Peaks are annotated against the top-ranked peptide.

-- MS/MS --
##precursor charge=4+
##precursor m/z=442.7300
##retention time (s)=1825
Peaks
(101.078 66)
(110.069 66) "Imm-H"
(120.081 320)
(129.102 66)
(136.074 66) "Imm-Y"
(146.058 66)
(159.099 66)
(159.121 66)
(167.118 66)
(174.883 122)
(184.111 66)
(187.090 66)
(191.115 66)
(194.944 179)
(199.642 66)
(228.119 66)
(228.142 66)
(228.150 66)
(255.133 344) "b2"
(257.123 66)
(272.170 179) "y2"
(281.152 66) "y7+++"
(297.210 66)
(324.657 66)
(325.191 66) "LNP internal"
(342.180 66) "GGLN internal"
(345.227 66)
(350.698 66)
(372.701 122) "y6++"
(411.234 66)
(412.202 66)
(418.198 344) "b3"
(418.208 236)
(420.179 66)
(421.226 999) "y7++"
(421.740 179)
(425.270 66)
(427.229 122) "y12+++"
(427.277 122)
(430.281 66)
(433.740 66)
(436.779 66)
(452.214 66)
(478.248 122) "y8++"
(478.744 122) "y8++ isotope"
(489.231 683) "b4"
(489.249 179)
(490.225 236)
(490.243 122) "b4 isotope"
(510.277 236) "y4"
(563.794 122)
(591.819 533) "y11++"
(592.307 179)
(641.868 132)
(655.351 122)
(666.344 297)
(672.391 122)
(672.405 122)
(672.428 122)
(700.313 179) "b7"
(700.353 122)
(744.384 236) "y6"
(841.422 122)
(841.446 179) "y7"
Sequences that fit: {"(+26.02)-IDYAPGGLNPPHTHPR": 0.85}
Precursor mass error: +3.2 ppm
Cleavages seen: 10 of 15
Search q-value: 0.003
Order taken from the database: I1-D2, P11-H12, T13-H14, P15-R16

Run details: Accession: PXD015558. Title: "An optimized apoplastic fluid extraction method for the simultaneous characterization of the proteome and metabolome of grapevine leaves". Source species: Vitis vinifera. Conditions of this sample: material: leaf apoplastic fluid; extract: apoplastic proteins, methanol/ammonium acetate precipitated, in-gel trypsin digest. Enzyme: trypsin. MS used: TripleTOF 6600.